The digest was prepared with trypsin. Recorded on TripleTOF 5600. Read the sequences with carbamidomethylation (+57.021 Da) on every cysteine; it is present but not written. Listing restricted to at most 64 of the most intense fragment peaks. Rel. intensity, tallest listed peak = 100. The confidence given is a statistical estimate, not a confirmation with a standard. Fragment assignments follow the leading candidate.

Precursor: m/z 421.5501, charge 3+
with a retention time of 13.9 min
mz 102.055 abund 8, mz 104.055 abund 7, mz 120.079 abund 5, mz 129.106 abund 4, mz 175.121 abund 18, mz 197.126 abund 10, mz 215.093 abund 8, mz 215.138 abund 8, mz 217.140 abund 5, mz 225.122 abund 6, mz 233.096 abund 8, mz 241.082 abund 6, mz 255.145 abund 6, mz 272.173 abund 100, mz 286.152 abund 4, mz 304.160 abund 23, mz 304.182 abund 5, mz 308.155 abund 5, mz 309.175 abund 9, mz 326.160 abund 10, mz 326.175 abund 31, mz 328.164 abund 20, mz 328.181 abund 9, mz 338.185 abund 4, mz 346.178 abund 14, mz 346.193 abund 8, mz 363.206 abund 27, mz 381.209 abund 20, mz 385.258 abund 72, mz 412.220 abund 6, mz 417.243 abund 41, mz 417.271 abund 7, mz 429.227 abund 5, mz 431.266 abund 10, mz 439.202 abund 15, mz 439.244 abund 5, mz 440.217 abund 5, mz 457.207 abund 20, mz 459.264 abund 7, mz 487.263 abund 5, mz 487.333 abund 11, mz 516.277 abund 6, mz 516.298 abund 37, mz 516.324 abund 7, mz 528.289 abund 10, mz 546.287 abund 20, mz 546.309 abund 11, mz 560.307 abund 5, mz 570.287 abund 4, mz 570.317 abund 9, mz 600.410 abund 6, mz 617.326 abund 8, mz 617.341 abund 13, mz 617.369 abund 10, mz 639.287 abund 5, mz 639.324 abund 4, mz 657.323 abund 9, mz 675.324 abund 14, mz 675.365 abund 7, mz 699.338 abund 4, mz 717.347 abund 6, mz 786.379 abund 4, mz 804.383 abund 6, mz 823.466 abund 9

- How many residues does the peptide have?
  Its length is 10 residues.

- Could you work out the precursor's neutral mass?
  Result 1261.628 Da; calc: (m/z − 1.00728) × 3.

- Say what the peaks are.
  - y1 +R, 175.121
- y2 +E, 304.160
- y3 +L, 417.243
- y4 +E, 546.287
- y5 +E, 675.324
- y6 +E, 804.383
- b2 +MT, 233.096
- b3 +L, 346.178
- b4 +L, 459.264
- b6 +EE, 717.347
- y2-H2O, 286.152
- y5-H2O, 657.323
- b3-H2O, 328.164
- b5-H2O, 570.287
- b6-H2O, 699.338
- a4, 431.266
- immonium E, 102.055
- immonium M, 104.055

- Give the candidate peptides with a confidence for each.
  MTLLEEELER
Probability: 0.99

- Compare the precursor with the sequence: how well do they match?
  Calculated m/z 421.5481 implies an error of +4.8 ppm.

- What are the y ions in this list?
  y1, y2, y3, y4, y5 and y6.

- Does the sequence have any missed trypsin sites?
  Zero.